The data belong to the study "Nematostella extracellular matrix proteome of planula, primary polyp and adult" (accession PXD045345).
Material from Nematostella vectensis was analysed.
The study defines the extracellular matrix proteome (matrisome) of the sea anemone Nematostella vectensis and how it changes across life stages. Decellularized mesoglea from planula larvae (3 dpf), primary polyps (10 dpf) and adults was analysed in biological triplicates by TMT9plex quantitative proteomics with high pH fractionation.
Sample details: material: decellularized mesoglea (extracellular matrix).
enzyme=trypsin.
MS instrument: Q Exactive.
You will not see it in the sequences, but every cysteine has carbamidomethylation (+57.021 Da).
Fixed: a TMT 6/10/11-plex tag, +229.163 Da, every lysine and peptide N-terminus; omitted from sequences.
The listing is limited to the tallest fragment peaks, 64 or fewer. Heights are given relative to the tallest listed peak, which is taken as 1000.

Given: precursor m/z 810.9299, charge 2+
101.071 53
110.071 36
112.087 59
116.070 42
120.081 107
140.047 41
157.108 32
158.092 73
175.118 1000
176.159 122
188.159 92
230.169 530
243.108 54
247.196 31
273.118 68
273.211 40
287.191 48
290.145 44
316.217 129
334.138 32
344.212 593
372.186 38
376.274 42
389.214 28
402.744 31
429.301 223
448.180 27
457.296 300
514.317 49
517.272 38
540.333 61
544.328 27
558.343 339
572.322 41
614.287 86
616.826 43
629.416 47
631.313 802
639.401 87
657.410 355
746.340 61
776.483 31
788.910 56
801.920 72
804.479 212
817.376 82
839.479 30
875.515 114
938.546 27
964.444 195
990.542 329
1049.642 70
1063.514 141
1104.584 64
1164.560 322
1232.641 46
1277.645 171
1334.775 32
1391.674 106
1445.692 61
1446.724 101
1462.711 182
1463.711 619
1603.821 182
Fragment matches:
101.071	immonium Q
112.087	immonium R-17
120.081	immonium F
157.108	y1-18
158.092	y1-17
175.118	y1
230.169	whole tag
243.108	int(NQ)
273.118	y2-17
290.145	y2
316.217	a1
334.138	int(FAD)
344.212	b1
372.186	y3-17
389.214	y3
429.301	a2
448.180	int(FADN)
457.296	b2
517.272	y4
540.333	b3-18
558.343	b3
614.287	y5-17
629.416	a4
631.313	y5
639.401	b4-18
657.410	b4
746.340	y6
776.483	a5
801.920	prec-18^2+
804.479	b5
817.376	y7
875.515	b6
964.444	y8
990.542	b7
1063.514	y9
1104.584	b8
1164.560	y10
1232.641	b9
1277.645	y11
Possible sequences:
1. NITVFADNQVDR - confident
Formula: C67[13C]4H114N19[15N]O23
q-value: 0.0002
Species: Nematostella vectensis
Order not fixed by the main ion series: none